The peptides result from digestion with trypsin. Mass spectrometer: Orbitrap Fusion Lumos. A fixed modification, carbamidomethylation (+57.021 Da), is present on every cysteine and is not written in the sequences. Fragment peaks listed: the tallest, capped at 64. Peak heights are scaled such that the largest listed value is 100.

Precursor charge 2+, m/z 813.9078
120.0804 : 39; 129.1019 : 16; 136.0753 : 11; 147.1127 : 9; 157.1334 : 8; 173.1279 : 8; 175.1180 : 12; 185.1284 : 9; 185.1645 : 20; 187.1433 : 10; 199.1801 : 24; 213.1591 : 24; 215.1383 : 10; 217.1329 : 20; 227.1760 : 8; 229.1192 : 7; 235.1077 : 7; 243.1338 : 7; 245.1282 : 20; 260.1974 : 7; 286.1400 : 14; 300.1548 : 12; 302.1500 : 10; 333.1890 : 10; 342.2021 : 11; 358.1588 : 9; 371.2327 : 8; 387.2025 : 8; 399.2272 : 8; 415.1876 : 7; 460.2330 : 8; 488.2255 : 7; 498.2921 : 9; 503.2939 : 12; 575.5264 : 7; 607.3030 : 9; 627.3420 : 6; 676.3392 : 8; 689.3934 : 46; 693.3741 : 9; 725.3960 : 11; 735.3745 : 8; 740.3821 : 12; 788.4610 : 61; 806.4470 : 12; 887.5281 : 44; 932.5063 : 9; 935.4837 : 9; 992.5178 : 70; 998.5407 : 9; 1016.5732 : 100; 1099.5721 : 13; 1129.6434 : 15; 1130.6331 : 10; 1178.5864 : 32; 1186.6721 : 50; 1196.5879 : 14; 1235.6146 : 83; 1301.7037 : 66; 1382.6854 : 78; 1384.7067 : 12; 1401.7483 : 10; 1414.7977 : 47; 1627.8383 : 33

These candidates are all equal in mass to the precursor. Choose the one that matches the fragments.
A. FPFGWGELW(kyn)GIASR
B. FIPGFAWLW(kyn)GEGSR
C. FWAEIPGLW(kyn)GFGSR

A = FPFGWGELW(kyn)GIASR.

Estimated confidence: fairly confident, 90%
Annotated peaks: 175.1180 is y1 | 333.1890 is y3 | 503.2939 is y5 | 693.3741 is y6 | 806.4470 is y7 | 935.4837 is y8 | 992.5178 is y9 | 1178.5864 is y10 | 1235.6146 is y11 | 1382.6854 is y12 | 740.3821 is y13(2+) | 245.1282 is b2 | 676.3392 is y6-17 | 217.1329 is a2 | 300.1548 is int(GEL) | 302.1500 is int(PFG) | 488.2255 is int(PFGW) | 120.0804 is imm(F)